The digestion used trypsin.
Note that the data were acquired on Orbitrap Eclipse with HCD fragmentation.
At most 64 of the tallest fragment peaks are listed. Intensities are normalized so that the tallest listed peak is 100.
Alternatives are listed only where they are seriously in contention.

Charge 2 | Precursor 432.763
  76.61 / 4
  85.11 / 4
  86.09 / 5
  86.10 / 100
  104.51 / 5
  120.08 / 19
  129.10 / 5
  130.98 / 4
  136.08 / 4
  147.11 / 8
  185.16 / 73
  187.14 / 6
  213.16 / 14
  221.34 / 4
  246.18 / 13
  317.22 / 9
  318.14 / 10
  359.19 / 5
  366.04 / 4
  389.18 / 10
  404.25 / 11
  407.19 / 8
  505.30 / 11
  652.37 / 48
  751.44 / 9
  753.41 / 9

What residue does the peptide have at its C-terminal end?
Lysine (K).

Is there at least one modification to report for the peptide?
None.

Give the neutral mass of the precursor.
863.511 Da, the result of (m/z minus 1.00728) times 2.

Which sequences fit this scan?
LVFTSAVK - 0.99

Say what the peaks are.
147.11 y1; 246.18 y2; 317.22 y3; 404.25 y4; 505.30 y5; 652.37 y6; 751.44 y7; 213.16 b2; 129.10 y1-H2O; 185.16 a2; 359.19 int(TSAV); 407.19 int(FTSA); 86.10 imm(L/I); 120.08 imm(F)

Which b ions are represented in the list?
b2.

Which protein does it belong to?
Subtilisin-like protease SBT1.6 (SBT1.6, O49607), residues 708 to 715.

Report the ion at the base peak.
m/z 86.10 is due to imm(L/I), that is, the immonium ion of leucine or isoleucine.

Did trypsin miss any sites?
Missed cleavages: none.